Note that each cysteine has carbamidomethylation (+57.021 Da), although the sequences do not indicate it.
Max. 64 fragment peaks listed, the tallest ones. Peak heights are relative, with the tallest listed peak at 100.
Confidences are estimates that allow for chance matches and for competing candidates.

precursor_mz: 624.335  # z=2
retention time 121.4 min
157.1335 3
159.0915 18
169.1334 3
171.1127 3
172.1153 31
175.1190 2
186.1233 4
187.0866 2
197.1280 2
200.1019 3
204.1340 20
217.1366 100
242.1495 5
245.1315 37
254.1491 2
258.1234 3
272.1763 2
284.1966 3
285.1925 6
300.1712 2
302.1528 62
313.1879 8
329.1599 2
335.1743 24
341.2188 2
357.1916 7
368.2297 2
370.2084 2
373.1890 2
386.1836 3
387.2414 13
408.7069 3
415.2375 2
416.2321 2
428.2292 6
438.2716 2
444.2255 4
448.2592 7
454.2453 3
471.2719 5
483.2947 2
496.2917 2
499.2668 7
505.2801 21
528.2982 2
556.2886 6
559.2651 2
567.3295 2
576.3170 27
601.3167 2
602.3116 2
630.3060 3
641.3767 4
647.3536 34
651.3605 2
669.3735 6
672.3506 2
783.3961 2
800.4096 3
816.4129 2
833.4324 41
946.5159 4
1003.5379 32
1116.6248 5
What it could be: {"MLGLWAAGLMGK": 0.99}
PTMs: none
Molecular formula: C57H94N14O13S2
Calculated mass: 1246.6566 Da
Matched intensity: 82%
Bond coverage: 10 of 11
Protein: Aldolase (SPO1886, Q5LS82)
Location: 32-43
Protein's organism: Ruegeria pomeroyi
Observed mass: 1246.655 Da
Peak annotations: 159.09 imm(W), 171.11 LG internal, 186.12 y2-H2O, 200.10 AAG internal, 204.13 y2, 217.14 a2, 242.15 AGL internal, 245.13 b2, 258.12 WA internal, 272.18 LW-CO internal, 284.20 LGL internal, 300.17 LW internal, 302.15 b3, 313.19 AAGL internal, 329.16 WAA internal, 335.17 y3, 357.19 GLW internal, 373.19 AGLM internal, 386.18 WAAG internal, 387.24 a4, 408.71 y8-NH3^2, 415.24 b4, 428.23 GLWA internal, 448.26 y4, 505.28 y5, 576.32 y6, 601.32 b5, 647.35 y7, 672.35 b6, 800.41 b8, 816.41 y8-NH3, 833.43 y8, 946.52 y9, 1003.54 y10, 1116.62 y11

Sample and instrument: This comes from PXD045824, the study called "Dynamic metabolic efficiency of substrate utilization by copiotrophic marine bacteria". The study covers Alteromonas macleodii and Ruegeria pomeroyi DSS-3. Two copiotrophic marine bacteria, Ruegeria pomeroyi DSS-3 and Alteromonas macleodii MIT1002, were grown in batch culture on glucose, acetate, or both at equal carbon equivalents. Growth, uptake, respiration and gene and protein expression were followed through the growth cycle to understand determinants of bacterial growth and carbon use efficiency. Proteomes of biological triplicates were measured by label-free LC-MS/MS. Recorded for this sample: strain: DSS-3; material: cells; medium: glucose + acetate. The peptides come from proteins digested with trypsin. Instrument for these spectra: Orbitrap Fusion.